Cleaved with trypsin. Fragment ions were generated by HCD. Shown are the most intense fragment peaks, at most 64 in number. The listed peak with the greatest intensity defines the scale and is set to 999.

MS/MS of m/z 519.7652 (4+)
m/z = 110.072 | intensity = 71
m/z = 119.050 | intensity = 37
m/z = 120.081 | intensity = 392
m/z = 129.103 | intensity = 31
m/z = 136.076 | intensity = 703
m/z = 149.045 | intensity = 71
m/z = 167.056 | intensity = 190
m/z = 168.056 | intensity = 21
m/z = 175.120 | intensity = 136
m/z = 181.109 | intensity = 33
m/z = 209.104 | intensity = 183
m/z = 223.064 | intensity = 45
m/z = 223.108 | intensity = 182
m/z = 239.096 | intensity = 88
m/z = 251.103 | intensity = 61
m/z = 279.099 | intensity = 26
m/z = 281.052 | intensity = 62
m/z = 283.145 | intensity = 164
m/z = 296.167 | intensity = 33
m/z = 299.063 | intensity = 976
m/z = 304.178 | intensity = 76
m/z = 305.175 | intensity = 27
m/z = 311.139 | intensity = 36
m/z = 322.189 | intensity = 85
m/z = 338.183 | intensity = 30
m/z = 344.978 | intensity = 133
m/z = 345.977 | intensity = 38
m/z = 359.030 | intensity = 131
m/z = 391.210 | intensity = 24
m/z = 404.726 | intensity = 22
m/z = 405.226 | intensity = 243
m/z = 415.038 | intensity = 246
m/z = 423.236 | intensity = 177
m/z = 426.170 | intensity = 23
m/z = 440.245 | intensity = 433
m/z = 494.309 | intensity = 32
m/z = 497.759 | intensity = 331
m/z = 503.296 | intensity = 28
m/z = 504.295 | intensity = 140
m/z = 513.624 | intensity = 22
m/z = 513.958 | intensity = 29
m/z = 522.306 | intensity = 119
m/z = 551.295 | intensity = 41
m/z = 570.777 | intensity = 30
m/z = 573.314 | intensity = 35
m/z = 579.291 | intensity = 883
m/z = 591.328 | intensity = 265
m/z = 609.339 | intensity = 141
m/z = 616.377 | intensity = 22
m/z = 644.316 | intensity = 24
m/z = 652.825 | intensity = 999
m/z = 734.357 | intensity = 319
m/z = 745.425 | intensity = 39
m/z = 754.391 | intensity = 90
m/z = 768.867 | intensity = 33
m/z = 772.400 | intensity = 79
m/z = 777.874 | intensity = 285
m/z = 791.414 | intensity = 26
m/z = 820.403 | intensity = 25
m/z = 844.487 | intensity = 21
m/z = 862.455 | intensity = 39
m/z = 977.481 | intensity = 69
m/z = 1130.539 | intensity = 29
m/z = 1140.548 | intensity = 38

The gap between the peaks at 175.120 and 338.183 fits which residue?
The gap amounts to 163.063; the matching residue is tyrosine (Y) at residue mass 163.063.

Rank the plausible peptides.
HALTVSYFYDATRNVYR, probability 0.99

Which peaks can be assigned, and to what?
652.83 y10²⁺; 579.29 y9²⁺; 136.08 Imm-Y; 440.25 y7²⁺; 120.08 Imm-F; 497.76 y8²⁺; 734.36 y11²⁺; 777.87 y12²⁺; 591.33 b6-H2O; 405.23 b4-H2O; 209.10 b2; 223.11 SY-CO internal; 423.24 b4; 283.15 YF-CO internal; 609.34 b6; 504.30 b5-H2O; 175.12 y1; 522.31 b5; 754.39 b7-H2O; 322.19 b3; 772.40 b7; 304.18 b3-H2O; 110.07 Imm-H; 977.48 y8-NH3; 251.10 SY internal; 551.30 y4; 862.46 y7-NH3; 1140.55 y9-NH3; 311.14 YF internal; 181.11 a2; 768.87 y12-H2O²⁺; 296.17 b6-H2O²⁺; 494.31 a5; 570.78 y9-NH3²⁺; 338.18 y2; 305.18 b6²⁺; 791.41 y6-NH3; 279.10 YD internal; 820.40 b14²⁺; 644.32 y10-NH3²⁺; 426.17 FYD internal; 404.73 y6²⁺